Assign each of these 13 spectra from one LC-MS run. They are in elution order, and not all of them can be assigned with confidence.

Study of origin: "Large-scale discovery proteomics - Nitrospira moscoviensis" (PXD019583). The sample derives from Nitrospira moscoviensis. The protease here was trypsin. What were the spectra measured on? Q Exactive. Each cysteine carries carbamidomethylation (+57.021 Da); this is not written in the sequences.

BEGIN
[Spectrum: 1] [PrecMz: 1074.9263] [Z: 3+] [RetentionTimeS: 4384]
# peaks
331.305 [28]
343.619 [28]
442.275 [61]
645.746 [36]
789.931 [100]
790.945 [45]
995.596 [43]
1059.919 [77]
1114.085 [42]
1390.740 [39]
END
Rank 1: GVLNIATIGRPGVPAPETPSRAPIPSTEGPLR picked at isotope +2
Chance of being right: 55%
Other possibilities: -
Observed mass: 3221.757 Da (M+2 peak)
What each peak is:
m/z 442.275: y4
m/z 789.931: y15^2
m/z 995.596: b10

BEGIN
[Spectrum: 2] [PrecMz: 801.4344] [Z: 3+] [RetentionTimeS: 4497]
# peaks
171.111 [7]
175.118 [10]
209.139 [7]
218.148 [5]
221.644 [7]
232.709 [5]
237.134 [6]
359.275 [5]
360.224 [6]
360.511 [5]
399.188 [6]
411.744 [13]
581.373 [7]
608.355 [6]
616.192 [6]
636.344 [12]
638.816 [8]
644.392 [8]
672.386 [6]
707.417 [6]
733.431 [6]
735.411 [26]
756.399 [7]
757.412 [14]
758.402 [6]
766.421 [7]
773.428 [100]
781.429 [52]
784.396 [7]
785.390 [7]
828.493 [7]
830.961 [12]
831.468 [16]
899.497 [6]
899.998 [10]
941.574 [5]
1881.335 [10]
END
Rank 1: VLSHAQVPTN(deam)DGGLALGQAVIAAAK
Chance of being right: 70%
Other possibilities: VLSHAQVPTNDGGLALGQAVIAAAK picked at isotope +1 (15%)
The 1 Da shift has two readings: isotope or deamidation.
Protein match: Carbamoyltransferase (hypF, A0A088NA18); Observed mass: 2401.281 Da
What each peak is (best match):
m/z 218.148: y2
m/z 360.224: y4
m/z 636.344: b6
m/z 707.417: a7
m/z 735.411: b7
m/z 828.493: y9
m/z 941.574: y10

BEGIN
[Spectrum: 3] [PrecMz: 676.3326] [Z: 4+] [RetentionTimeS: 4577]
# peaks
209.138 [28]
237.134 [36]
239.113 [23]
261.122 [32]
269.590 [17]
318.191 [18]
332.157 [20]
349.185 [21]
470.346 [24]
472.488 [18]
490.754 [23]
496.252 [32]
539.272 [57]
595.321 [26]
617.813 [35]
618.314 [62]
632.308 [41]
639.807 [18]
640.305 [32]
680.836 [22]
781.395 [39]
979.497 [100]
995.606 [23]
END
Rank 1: HVVKPDAGGTDWPYAQPTWVFSSR picked at isotope +1
Chance of being right: 90%
Other possibilities: -
Modifications: none; Monoisotopic mass: 2700.3085 Da; Bonds covered: 9 of 23; Protein match: Bifunctional deaminase-reductase domain protein (NITMOv2_0929, A0A0K2G8S9); Observed mass: 2701.301 Da (M+1 peak); Order not shown by the fragments: H1-V2, V3-D11, Y14-Q16, P17-T18, S22-R24
What each peak is:
m/z 209.138: a2
m/z 237.134: b2
m/z 261.122: internal PY
m/z 318.191: b3-18
m/z 332.157: y3-17
m/z 349.185: y3
m/z 496.252: y4
m/z 539.272: b11^2
m/z 595.321: y5
m/z 632.308: b12^2
m/z 680.836: b13^2
m/z 781.395: y6
m/z 979.497: y8

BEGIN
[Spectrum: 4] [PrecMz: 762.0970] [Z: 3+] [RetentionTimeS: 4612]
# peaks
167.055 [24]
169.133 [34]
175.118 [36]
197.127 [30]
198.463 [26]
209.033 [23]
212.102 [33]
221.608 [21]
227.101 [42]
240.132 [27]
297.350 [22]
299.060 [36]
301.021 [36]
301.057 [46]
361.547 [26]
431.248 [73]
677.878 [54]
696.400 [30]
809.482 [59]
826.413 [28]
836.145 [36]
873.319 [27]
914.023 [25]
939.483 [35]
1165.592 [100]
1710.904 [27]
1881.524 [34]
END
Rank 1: KNPAATLIPVIPEITGNIEHR picked at isotope +1
Chance of being right: 90%
Other possibilities: -
Modifications: none; Monoisotopic mass: 2282.2747 Da; Bonds covered: 5 of 20; Protein match: Glutamate 5-kinase (proB, A0A0K2G8X7); Observed mass: 2283.269 Da (M+1 peak); Order not shown by the fragments: K1-L7, P9-I11, P12-I14, T15-H20
What each peak is:
m/z 175.118: y1
m/z 240.132: internal PAA
m/z 696.400: b7
m/z 809.482: b8
m/z 826.413: y7
m/z 1165.592: y10

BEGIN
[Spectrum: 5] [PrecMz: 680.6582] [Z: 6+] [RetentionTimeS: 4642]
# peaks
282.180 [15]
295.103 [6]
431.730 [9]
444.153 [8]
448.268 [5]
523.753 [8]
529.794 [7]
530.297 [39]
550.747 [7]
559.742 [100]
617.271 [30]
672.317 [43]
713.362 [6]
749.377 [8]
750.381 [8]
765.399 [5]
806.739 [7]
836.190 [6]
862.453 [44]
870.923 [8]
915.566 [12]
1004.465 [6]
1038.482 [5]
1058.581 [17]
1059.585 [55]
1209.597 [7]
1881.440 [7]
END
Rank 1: GASNMFLYDSSAETGKPLTTHQWYDGTQKPWEFKR picked at isotope +2
Chance of being right: 55%
Other possibilities: -
Observed mass: 4077.906 Da (M+2 peak)
What each peak is:
m/z 431.730: y6^2
m/z 444.153: b5-17
m/z 765.399: y5
m/z 806.739: y19^3
m/z 862.453: y6
m/z 870.923: y13^2
m/z 1209.597: y19^2

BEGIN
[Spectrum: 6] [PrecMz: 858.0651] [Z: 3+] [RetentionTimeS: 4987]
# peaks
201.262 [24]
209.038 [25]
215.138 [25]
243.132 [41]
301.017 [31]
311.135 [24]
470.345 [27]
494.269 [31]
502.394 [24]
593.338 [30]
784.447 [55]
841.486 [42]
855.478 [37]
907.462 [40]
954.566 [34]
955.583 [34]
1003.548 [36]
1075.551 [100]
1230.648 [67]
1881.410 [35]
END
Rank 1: FTDGQTALVQSGCMPAGAADVFTAR picked at isotope +1
Chance of being right: 55%
Other possibilities: -
Observed mass: 2571.173 Da (M+1 peak)
What each peak is:
m/z 494.269: y4
m/z 593.338: y5
m/z 907.462: y9
m/z 1075.551: y11

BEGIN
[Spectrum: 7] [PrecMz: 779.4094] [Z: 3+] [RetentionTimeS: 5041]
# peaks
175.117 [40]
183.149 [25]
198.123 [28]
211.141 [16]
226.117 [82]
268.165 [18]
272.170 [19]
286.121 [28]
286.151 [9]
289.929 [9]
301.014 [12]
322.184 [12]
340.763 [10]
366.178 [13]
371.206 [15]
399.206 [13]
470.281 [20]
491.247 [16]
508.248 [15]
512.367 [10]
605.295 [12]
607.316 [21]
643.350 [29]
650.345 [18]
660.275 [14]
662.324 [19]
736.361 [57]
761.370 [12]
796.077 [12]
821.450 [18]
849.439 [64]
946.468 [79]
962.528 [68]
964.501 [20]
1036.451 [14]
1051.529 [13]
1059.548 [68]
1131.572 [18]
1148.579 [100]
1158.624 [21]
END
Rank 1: LGAEHVEILPQPSSVQWAFAR picked at isotope +1
Chance of being right: 99%
Other possibilities: -
Modifications: none; Monoisotopic mass: 2334.2121 Da; Bonds covered: 10 of 20; Protein match: Precorrin-6Y C(5,15)-methyltransferase (Decarboxylating) (cobL, A0A0K2GAP8); Observed mass: 2335.206 Da (M+1 peak); Order not shown by the fragments: L1-H5, P10-Q11, S14-Q16, W17-A20
What each peak is:
m/z 175.117: y1
m/z 183.149: internal LP-28
m/z 198.123: internal PQ-28
m/z 211.141: internal LP
m/z 226.117: internal PQ
m/z 366.178: internal EHV
m/z 508.248: b5
m/z 607.316: b6
m/z 650.345: y5
m/z 736.361: b7
m/z 761.370: y6-17
m/z 821.450: a8
m/z 849.439: b8
m/z 962.528: b9
m/z 964.501: y8
m/z 1051.529: y9
m/z 1148.579: y10

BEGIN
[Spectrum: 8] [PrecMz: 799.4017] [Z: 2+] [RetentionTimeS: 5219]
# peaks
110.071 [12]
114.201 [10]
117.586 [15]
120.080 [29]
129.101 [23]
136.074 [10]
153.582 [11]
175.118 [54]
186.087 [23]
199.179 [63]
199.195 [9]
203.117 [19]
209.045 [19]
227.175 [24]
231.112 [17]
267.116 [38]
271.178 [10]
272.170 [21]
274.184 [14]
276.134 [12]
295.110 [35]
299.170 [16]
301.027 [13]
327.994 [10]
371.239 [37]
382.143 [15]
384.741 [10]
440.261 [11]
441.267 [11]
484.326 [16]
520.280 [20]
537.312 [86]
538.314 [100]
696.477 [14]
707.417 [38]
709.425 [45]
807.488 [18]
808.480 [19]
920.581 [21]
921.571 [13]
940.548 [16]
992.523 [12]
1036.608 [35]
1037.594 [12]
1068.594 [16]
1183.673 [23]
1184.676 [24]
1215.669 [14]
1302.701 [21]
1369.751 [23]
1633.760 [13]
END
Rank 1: M(ox)FSFQEDVLLPVR picked at isotope +1
Chance of being right: 99%
Other possibilities: -
Modifications: oxidation on M1; Monoisotopic mass: 1595.8018 Da; Bonds covered: 9 of 12; Protein match: Cell division protein FtsZ (ftsZ, A0A0K2G883); Observed mass: 1596.789 Da (M+1 peak); Order not shown by the fragments: M1-F2, E6-D7, V8-L9
What each peak is:
m/z 120.080: imm F
m/z 175.118: y1
m/z 231.112: b2-64
m/z 267.116: a2
m/z 274.184: y2
m/z 295.110: b2
m/z 371.239: y3
m/z 382.143: b3
m/z 441.267: internal DVLL
m/z 484.326: y4
m/z 696.477: y6
m/z 940.548: y8
m/z 1068.594: y9
m/z 1215.669: y10
m/z 1302.701: y11

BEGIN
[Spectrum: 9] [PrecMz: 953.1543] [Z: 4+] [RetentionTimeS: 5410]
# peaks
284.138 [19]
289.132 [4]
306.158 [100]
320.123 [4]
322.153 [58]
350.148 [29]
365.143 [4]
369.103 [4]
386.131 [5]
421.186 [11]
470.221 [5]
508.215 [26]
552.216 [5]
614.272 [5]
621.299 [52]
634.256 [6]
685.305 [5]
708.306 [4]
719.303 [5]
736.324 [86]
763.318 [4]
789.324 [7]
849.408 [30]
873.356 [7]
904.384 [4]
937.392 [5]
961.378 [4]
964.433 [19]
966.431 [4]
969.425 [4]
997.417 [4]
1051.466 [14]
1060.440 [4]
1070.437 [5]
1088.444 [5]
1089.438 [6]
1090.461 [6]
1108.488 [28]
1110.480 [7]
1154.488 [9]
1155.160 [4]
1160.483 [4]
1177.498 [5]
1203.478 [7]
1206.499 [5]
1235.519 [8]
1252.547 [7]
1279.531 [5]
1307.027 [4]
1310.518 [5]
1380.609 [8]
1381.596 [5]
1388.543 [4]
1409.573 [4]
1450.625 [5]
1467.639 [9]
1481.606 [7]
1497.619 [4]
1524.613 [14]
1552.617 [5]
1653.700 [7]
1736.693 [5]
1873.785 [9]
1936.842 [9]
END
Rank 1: YWSNYTWHGDQNPAH(ox)PWW(ox)SGAQGSDIDLSDMR
Chance of being right: 15%
Other possibilities: YWSNYTWHGDQNP(ox)AHPWW(ox)SGAQGSDIDLSDMR (15%)
The fragments leave the site open.
Observed mass: 3808.588 Da
What each peak is (best match):
m/z 284.138: internal PW
m/z 289.132: y2-17
m/z 306.158: y2
m/z 322.153: a2
m/z 350.148: b2
m/z 365.143: internal SNY
m/z 421.186: y3
m/z 508.215: y4
m/z 621.299: y5
m/z 719.303: y6-17
m/z 736.324: y6
m/z 849.408: y7
m/z 937.392: b15^2
m/z 964.433: y8
m/z 1051.466: y9
m/z 1070.437: b17-17^2
m/z 1108.488: y10
m/z 1310.518: b10
m/z 1524.613: a12
m/z 1552.617: b12
m/z 1653.700: y15
m/z 1936.842: y17

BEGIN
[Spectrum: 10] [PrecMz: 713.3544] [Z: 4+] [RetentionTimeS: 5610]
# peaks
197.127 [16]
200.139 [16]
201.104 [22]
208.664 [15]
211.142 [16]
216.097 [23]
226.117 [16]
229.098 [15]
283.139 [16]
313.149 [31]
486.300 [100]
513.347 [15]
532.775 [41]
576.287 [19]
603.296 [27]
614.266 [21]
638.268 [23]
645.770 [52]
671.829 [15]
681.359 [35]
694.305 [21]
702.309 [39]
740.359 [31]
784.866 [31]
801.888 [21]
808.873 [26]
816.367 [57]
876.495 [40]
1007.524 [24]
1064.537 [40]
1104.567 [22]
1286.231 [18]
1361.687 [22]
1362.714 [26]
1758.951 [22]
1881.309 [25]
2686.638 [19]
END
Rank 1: GRWEM(ox)AHYQDLLDIPMYNIPTIR picked at isotope +2
Chance of being right: 80%
Other possibilities: GRW(ox)EMAHYQDLLDIPMYNIPTIR picked at isotope +2 (5%)
The fragments leave the site open.
Protein match: Putative Tn7-like transposition protein C (NITMOv2_0118, A0A0K2G6J0); Observed mass: 2849.388 Da (M+2 peak)
What each peak is (best match):
m/z 486.300: y4
m/z 645.770: b10^2
m/z 702.309: b11^2
m/z 816.367: b13^2
m/z 876.495: y7
m/z 1007.524: y8
m/z 1104.567: y9

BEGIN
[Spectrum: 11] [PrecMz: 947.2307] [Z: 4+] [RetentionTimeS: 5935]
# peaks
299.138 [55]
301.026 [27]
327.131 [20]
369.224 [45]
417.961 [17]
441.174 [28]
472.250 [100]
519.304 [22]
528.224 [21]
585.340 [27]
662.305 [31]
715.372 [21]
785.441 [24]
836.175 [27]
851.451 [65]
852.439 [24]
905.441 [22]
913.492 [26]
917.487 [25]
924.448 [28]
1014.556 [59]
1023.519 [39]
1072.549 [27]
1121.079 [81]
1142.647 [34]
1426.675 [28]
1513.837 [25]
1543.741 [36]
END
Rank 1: YYNVVFHIGSTYVPVSDETVEELKTQSLLPAER picked at isotope +2
Chance of being right: 90%
Other possibilities: -
Modifications: none; Monoisotopic mass: 3782.9043 Da; Bonds covered: 11 of 32; Protein match: Uncharacterized protein (NITMOv2_4858, A0A0K2GJV9); Observed mass: 3784.894 Da (M+2 peak); Order not shown by the fragments: V4-V13, V15-V20, E21-L23, S27-L28, P30-R33
What each peak is:
m/z 299.138: a2
m/z 327.131: b2
m/z 441.174: b3
m/z 472.250: y4
m/z 528.224: internal PVSDE
m/z 585.340: y5
m/z 715.372: y19^3
m/z 785.441: y7
m/z 905.441: b7-18
m/z 913.492: y8
m/z 1014.556: y9
m/z 1072.549: y19^2
m/z 1121.079: y20^2
m/z 1142.647: y10
m/z 1426.675: b12-18
m/z 1513.837: y13
m/z 1543.741: b13

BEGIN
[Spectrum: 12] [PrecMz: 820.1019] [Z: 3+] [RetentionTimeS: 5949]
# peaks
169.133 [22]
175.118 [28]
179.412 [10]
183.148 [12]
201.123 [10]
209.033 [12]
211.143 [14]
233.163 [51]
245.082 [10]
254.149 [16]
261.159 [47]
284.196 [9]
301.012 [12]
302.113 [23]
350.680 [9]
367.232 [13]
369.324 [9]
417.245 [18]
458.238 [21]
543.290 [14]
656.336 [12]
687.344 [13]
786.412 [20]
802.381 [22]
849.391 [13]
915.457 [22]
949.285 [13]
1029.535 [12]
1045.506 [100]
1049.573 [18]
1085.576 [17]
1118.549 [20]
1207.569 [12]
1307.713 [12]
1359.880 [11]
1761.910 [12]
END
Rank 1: DVHHALEILGLTLPVTSEDLER picked at isotope +1
Chance of being right: 90%
Other possibilities: -
Modifications: none; Monoisotopic mass: 2456.2911 Da; Bonds covered: 7 of 21; Protein match: HEPN domain-containing protein (NITMOv2_1730, A0A0K2GB27); Observed mass: 2457.284 Da (M+1 peak); Order not shown by the fragments: D1-E7, L9-G10, L11-L13, P14-V15, T16-D19, L20-E21
What each peak is:
m/z 175.118: y1
m/z 284.196: internal ILG
m/z 417.245: y3
m/z 458.238: b8^2
m/z 543.290: b10^2
m/z 802.381: b7
m/z 849.391: y7
m/z 915.457: b8
m/z 1045.506: y9
m/z 1085.576: b10

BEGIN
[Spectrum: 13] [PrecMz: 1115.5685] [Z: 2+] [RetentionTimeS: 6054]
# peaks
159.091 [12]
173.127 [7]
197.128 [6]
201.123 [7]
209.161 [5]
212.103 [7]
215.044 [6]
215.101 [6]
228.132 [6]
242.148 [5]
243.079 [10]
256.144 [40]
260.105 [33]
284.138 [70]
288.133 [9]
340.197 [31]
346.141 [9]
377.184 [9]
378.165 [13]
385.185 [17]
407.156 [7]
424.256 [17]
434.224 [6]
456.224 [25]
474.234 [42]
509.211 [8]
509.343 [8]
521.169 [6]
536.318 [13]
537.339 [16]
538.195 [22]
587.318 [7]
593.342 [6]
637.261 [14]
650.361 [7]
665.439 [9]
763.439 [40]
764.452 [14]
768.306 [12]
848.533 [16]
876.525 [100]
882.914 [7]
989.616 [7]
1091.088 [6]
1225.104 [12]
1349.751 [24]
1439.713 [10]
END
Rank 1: MQYDVMIPGGKPVGGLIPWTA
Chance of being right: 90%
Other possibilities: -
Modifications: none; Monoisotopic mass: 2229.1326 Da; Bonds covered: 8 of 20; Protein match: Uncharacterized protein (NITMOv2_4475, A0A0K2GIZ3); Observed mass: 2229.122 Da; Order not shown by the fragments: M1-Q2, Y3-D4, P8-L16, W19-A21
What each peak is:
m/z 159.091: imm W
m/z 212.103: internal PGG
m/z 228.132: internal GGL
m/z 243.079: b2-17
m/z 260.105: b2
m/z 340.197: internal PGGK
m/z 346.141: internal DVM
m/z 377.184: y3
m/z 378.165: internal YDV
m/z 385.185: internal PWT
m/z 407.156: internal QYD
m/z 424.256: internal PVGGL
m/z 456.224: y4-18
m/z 474.234: y4
m/z 521.169: b4-17
m/z 536.318: internal PGGKPV
m/z 537.339: internal PVGGLI
m/z 538.195: b4
m/z 587.318: y5
m/z 637.261: b5
m/z 768.306: b6
m/z 1349.751: y14